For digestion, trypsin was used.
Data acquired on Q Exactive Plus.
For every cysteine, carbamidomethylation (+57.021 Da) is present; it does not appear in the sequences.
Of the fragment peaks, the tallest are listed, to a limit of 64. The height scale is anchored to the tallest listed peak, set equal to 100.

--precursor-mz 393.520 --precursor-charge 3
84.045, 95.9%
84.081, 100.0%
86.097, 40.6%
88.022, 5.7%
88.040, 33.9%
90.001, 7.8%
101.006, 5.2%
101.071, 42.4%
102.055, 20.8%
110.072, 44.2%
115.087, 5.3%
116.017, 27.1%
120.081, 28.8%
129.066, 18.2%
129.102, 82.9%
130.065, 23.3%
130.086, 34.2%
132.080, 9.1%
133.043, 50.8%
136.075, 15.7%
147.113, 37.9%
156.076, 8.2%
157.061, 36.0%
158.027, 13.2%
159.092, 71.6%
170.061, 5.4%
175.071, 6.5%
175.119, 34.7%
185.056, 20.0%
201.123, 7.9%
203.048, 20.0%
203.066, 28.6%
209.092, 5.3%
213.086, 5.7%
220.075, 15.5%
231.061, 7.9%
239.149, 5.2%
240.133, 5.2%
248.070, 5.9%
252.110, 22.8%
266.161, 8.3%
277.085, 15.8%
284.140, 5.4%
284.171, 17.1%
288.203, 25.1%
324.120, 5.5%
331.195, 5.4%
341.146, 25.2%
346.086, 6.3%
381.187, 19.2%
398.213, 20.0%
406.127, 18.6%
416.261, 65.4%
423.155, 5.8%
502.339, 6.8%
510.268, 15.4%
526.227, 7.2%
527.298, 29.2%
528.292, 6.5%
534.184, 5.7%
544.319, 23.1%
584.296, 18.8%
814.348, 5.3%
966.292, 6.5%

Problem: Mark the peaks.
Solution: 84.05 = imm E-H2O; 86.10 = imm L/I; 101.07 = imm Q; 102.06 = imm E; 175.12 = y_1; 213.09 = b_2-CH4SO; 277.09 = b_2; 288.20 = y_2; 406.13 = b_3; 416.26 = y_3; 527.30 = y_4-NH3; 534.18 = b_4; 544.32 = y_4

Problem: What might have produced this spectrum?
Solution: M[+15.9949]EEQTQQIR, probability 99%

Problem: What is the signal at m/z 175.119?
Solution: You are looking at y_1 at m/z 175.119, which corresponds to the last residue (R), charge 1+.